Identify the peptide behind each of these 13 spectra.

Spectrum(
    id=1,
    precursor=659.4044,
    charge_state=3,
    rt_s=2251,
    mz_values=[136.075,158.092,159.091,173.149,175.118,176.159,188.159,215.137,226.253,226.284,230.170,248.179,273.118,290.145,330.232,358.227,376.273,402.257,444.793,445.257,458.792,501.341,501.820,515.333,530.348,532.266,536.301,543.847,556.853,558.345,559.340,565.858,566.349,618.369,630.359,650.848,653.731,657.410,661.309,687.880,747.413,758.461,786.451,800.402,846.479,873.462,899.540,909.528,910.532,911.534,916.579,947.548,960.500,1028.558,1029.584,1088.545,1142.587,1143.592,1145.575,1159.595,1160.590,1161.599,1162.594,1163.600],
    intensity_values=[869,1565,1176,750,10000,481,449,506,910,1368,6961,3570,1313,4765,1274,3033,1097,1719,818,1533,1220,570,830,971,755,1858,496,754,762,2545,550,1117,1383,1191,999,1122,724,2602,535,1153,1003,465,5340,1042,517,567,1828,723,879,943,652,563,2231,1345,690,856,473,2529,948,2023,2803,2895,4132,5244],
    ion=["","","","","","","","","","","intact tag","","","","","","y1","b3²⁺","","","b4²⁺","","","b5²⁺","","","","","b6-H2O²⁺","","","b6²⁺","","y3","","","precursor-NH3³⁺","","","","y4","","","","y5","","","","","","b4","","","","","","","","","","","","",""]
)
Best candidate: (+229.16)-SK(+229.16)ELLTVENQK(+229.16) (prob. 90%)
Measured neutral mass: 1975.191 Da

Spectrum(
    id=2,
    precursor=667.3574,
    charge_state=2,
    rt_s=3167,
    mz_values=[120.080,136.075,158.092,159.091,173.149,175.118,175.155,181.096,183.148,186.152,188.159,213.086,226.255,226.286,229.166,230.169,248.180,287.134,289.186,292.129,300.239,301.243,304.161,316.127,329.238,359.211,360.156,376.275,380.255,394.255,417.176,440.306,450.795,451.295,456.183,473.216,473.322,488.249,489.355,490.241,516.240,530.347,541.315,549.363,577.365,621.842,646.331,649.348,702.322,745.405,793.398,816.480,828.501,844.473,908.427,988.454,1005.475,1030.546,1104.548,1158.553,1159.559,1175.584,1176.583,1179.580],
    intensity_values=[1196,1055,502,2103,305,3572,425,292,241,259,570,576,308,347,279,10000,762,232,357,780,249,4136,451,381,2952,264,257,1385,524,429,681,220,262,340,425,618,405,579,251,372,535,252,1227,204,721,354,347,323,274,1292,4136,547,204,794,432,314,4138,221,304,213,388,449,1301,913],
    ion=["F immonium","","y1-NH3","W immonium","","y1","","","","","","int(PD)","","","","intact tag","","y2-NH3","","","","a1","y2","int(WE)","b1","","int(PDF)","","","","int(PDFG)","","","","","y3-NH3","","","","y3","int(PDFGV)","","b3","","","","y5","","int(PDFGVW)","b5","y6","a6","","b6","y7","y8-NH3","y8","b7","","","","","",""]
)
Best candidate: (+229.16)-VPDFGVWER (prob. 99%)
Measured neutral mass: 1332.700 Da

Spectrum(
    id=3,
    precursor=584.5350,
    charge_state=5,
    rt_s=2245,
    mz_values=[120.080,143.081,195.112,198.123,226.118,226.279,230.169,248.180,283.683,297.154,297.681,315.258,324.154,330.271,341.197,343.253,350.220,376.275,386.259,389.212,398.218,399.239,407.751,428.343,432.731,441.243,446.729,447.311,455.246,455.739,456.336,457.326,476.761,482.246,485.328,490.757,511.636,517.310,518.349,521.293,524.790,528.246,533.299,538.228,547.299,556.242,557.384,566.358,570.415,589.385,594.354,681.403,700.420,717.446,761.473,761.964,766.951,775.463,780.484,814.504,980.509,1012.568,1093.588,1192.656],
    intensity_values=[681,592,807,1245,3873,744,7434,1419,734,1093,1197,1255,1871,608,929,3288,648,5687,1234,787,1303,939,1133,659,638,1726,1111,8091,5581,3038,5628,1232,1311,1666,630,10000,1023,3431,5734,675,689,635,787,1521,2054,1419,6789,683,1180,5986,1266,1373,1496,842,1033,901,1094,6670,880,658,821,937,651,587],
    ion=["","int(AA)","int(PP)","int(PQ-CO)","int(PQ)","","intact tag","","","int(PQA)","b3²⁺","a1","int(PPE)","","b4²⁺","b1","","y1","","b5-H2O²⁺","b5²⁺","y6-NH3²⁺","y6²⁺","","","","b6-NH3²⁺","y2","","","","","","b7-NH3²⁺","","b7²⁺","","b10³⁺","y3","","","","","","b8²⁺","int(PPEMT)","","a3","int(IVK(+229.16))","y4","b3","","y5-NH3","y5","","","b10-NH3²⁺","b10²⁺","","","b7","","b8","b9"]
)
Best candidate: (+229.16)-INHSNNAIVK(+229.16)PPEMTPQAAAK(+229.16) (prob. 99%)
Measured neutral mass: 2917.639 Da

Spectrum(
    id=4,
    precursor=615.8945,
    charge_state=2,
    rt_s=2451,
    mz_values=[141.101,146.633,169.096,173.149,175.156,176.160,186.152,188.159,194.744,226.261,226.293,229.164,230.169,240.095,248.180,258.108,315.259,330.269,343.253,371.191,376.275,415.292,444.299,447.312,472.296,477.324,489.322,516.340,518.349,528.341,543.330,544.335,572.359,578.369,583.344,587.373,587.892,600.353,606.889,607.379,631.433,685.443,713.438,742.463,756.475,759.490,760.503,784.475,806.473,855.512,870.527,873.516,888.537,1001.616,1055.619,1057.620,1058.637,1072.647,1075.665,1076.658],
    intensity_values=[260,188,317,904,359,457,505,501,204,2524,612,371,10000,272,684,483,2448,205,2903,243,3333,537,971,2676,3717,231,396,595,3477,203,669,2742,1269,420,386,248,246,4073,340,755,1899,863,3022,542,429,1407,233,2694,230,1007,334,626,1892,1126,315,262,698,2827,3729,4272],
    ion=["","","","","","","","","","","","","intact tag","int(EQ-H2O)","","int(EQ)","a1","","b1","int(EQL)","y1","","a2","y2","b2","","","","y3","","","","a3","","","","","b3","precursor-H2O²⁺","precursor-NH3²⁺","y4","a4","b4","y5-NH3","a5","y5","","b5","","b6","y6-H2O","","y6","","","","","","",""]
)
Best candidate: (+229.16)-LEQLAAK(+229.16) (prob. 99%)
Measured neutral mass: 1229.774 Da

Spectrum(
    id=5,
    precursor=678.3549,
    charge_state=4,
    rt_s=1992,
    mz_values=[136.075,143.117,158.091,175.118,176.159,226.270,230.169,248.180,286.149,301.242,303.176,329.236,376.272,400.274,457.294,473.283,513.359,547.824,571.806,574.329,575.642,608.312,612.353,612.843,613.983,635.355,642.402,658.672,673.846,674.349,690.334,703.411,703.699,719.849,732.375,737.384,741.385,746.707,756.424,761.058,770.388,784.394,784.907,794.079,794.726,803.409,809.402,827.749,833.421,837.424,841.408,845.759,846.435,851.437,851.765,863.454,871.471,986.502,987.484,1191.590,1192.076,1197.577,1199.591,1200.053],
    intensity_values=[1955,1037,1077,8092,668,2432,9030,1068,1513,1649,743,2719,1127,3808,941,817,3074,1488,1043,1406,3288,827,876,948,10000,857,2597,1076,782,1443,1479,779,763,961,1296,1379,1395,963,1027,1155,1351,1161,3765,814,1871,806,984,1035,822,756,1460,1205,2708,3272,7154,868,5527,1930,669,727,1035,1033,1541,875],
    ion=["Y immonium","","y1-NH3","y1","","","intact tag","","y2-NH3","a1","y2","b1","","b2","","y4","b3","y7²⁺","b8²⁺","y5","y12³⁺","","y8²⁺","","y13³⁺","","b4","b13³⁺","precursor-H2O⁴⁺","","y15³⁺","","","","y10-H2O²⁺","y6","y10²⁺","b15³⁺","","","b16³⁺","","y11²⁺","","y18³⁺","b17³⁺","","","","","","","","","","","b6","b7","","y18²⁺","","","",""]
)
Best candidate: (+229.16)-VALENDDRSEEEK(+229.16)YTAVQR (prob. 99%)
Measured neutral mass: 2709.390 Da

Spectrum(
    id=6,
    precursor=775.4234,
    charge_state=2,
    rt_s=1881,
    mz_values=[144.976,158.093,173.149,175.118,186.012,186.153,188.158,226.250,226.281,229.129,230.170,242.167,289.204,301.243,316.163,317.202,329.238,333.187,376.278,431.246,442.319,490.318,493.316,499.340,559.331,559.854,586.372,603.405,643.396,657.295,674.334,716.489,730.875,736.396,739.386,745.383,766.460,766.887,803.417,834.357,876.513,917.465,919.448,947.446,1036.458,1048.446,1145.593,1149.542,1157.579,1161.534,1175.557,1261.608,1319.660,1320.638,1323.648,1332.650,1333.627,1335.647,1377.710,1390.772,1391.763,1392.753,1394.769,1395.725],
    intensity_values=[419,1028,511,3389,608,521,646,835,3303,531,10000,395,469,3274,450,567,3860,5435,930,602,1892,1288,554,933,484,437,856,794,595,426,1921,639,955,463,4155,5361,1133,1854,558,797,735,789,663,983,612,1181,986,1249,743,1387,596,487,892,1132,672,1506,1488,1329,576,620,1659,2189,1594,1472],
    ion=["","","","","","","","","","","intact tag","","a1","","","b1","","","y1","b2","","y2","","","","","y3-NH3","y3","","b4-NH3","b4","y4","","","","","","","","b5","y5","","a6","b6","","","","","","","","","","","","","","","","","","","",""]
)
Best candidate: (+229.16)-SNQDC(+57.02)IINK(+229.16) (prob. 90%)
Measured neutral mass: 1548.832 Da

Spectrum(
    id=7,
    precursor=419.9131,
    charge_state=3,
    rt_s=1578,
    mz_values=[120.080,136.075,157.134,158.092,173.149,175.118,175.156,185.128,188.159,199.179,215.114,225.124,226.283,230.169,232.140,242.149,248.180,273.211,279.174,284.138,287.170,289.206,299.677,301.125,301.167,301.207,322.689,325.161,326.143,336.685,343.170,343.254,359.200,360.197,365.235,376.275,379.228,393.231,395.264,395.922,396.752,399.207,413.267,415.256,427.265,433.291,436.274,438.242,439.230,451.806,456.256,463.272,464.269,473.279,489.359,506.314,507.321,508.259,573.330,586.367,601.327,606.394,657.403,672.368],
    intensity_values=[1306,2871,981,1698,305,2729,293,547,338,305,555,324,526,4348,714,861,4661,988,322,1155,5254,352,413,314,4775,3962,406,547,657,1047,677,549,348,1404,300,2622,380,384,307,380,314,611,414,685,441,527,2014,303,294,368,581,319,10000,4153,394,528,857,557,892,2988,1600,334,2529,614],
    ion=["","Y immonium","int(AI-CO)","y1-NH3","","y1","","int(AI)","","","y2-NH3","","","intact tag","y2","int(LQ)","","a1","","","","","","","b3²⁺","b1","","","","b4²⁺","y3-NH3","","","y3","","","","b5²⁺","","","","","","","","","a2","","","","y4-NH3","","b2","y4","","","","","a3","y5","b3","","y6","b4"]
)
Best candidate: (+229.16)-AYHAILQGR (prob. 99%)
Measured neutral mass: 1256.717 Da

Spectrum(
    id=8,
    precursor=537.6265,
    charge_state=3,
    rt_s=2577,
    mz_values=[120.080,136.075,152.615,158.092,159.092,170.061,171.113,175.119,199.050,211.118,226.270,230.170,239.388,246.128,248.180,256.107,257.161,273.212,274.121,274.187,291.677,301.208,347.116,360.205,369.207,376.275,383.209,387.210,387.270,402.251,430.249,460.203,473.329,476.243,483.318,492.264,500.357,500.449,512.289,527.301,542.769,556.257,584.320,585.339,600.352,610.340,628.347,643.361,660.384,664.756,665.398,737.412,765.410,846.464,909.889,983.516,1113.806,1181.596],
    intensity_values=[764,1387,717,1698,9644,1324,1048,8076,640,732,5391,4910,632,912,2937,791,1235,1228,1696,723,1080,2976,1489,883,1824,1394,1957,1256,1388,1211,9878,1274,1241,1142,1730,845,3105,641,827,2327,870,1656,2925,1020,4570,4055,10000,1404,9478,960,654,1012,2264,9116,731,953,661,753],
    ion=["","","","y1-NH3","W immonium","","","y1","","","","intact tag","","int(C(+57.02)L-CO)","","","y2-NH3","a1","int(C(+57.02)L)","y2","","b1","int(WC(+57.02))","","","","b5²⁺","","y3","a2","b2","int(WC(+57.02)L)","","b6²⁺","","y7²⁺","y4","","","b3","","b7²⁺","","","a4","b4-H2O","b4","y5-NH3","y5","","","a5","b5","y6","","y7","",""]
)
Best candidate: (+229.16)-AEPTHWC(+57.02)LLVR (prob. 99%)
Measured neutral mass: 1609.858 Da

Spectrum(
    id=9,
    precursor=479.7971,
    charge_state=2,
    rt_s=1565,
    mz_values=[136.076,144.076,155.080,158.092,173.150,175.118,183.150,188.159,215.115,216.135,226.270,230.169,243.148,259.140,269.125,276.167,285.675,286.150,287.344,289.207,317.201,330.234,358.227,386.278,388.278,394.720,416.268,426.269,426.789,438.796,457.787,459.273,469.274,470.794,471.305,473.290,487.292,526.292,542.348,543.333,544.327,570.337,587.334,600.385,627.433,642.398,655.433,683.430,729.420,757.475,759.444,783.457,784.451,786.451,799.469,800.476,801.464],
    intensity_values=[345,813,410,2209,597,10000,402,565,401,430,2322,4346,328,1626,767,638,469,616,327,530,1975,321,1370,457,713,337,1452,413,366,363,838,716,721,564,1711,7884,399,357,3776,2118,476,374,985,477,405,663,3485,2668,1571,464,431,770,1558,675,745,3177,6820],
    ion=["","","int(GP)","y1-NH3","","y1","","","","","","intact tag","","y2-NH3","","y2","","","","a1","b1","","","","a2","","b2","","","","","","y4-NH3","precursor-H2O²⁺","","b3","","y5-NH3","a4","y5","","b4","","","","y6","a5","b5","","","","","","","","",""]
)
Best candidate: (+229.16)-SVGPLTR (prob. 98%)
Measured neutral mass: 957.580 Da

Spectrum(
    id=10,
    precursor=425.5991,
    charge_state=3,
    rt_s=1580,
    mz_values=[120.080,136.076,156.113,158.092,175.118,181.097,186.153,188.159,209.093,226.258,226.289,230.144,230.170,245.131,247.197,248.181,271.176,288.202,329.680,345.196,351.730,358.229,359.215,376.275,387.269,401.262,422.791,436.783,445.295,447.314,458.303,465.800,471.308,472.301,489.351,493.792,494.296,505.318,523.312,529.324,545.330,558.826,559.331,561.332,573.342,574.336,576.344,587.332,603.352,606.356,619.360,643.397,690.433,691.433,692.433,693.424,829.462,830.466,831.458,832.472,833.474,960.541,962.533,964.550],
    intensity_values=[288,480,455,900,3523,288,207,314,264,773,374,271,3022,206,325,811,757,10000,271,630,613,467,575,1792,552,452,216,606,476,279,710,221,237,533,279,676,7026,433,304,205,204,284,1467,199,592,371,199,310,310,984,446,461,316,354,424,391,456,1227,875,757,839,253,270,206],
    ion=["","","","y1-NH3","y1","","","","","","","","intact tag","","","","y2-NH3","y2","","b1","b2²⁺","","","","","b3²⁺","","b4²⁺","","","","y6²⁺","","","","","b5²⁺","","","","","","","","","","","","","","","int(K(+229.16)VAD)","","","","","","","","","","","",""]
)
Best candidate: (+229.16)-DK(+229.16)VADLR (prob. 95%)
Measured neutral mass: 1273.775 Da

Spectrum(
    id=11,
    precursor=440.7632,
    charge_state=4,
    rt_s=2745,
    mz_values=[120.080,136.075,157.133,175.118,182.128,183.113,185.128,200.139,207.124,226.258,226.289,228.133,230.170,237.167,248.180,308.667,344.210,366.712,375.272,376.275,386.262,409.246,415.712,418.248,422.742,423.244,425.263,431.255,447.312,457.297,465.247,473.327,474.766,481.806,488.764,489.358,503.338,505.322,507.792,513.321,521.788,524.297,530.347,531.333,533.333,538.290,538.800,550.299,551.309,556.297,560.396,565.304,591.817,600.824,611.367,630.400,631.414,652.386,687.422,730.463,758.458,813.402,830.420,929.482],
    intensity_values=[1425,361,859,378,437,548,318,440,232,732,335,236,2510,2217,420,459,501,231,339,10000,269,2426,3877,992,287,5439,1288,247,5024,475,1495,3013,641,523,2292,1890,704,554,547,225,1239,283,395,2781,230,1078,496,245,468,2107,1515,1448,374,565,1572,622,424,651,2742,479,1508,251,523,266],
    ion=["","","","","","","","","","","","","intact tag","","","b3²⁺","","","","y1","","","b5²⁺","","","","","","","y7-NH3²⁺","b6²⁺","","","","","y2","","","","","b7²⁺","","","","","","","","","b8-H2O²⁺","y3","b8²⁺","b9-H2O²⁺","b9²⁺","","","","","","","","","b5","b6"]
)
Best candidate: (+229.16)-DRDVDVLSAALK(+229.16) (prob. 99%)
Measured neutral mass: 1759.024 Da

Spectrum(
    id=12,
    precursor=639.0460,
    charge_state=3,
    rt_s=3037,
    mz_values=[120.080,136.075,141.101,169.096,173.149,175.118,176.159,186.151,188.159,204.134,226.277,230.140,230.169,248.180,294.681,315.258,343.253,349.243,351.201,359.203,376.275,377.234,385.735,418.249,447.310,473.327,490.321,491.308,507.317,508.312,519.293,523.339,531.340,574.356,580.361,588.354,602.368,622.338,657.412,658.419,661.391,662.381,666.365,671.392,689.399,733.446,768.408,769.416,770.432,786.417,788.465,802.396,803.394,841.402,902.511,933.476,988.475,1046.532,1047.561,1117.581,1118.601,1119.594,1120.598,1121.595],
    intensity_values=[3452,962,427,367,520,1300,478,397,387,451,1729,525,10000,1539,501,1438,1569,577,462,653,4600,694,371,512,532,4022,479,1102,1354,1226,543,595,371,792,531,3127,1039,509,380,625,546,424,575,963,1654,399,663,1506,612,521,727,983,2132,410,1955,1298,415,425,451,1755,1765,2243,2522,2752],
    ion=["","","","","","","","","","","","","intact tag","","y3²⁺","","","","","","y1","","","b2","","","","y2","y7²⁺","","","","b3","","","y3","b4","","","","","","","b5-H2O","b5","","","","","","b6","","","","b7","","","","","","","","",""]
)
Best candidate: (+229.16)-STLASVNIQALPDK(+229.16) (prob. 99%)
Measured neutral mass: 1914.116 Da

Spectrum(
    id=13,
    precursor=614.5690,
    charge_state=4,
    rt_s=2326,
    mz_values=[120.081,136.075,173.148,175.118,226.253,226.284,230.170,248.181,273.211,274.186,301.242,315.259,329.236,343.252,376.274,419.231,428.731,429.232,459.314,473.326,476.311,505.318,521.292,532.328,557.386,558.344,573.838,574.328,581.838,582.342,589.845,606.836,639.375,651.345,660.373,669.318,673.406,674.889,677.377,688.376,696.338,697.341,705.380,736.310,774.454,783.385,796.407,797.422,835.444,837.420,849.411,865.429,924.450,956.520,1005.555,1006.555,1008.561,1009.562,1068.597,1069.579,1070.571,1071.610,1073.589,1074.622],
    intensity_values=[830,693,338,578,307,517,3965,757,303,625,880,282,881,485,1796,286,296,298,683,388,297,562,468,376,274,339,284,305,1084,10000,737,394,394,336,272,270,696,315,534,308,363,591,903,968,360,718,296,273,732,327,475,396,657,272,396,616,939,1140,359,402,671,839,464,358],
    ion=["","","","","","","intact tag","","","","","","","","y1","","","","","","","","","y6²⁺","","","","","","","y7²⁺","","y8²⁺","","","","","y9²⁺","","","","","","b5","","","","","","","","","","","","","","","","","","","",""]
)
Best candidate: (+229.16)-SGC(+57.02)SDLEEAVDSGADK(+229.16)K(+229.16) (prob. 90%)
Measured neutral mass: 2454.247 Da

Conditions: The sample analysed here came from Homo sapiens. Experimental condition: strain: SaOS-2; material: osteosarcoma cells; tmt mix: MST4 overexpression and empty vector control, three replicates each. Digestion enzyme: trypsin. These are HCD spectra acquired on Orbitrap Fusion.